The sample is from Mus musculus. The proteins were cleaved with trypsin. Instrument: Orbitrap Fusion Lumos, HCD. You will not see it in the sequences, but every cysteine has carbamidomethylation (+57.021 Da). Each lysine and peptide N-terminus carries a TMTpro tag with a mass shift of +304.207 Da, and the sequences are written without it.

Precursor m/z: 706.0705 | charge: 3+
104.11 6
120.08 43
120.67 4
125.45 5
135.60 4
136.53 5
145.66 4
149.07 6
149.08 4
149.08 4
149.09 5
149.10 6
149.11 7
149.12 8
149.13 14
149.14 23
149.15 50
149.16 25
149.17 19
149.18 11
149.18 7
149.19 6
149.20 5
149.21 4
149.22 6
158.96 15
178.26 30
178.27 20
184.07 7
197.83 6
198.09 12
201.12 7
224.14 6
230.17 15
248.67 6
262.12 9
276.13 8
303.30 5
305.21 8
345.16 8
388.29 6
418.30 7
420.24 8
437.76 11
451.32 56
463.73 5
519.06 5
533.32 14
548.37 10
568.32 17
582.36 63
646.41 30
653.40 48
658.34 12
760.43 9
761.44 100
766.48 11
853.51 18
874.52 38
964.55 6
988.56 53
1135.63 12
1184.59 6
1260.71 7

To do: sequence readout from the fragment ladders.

For the precursor at m/z 706.0705 in charge state 3+, the neutral mass is 2115.190 Da.

y ions, from the C-terminus, starting at water plus a proton (19.018):
y1 451.32: +432.30 = K(+304.21)
y2 582.36: +131.04 = M
y3 653.40: +71.04 = A
y4 766.48: +113.08 = L/I
y5 853.51: +87.03 = S
What remains between the final y ion and the whole peptide (MH+)? 1262.69 = a stretch of undetermined residues

b ions in order from the N-terminus, measured from a proton (1.007):
b1 420.24: +419.23 = D with the terminal +304.21
b2 533.32: +113.08 = L/I
b3 646.41: +113.09 = L/I
b4 761.44: +115.03 = D
b5 874.52: +113.08 = L/I
b6 988.56: +114.04 = N
b7 1135.63: +147.07 = F

Between the cleavages of b 1135.63 and y 853.51, by the precursor mass: 128.06 = Q

It matches DLLDLNFQSLAMK, which is 2115.190 Da by calculation. The masses do not tell L from I, so that choice is not read from the ladders.

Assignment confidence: 99%
Identified fragments: b4 (761.44) | y2 (582.36) | y1 (451.32) | b6 (988.56) | y3 (653.40) | immonium F (120.08) | b5 (874.52) | b3 (646.41) | y5 (853.51) | b2 (533.32) | b7 (1135.63) | y4 (766.48) | internal-NF (262.12) | b1 (420.24) | internal-FQ (276.13) | whole tag (305.21) | internal-SL (201.12) | y6-NH3 (964.55)